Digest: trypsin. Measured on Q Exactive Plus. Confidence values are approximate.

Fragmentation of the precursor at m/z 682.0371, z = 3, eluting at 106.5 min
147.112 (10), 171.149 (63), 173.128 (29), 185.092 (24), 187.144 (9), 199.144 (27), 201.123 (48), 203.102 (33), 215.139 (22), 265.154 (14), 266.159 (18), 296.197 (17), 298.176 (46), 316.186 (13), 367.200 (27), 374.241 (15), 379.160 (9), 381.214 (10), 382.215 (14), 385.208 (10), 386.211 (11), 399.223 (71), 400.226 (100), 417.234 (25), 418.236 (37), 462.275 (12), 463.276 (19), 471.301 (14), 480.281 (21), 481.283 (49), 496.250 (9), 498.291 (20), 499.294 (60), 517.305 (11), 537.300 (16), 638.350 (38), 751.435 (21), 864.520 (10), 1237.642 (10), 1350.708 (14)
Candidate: VVETHKIEEDLLTYNIK - secure
Formula: C92H150N22O30 | Error: +0.3 ppm | Bonds covered: 9 of 16 | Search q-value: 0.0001 | Precursor neutral mass: 2043.089 Da | Stretches of unproven order: E3-K6, E8-D10, N15-I16
Fragment assignments: 147.112 y1; 171.149 a2; 199.144 b2; 374.241 y3; 379.160 internal-TYN; 496.250 internal-ETHK; 537.300 y4; 638.350 y5; 751.435 y6; 864.520 y7; 1237.642 y10; 1350.708 y11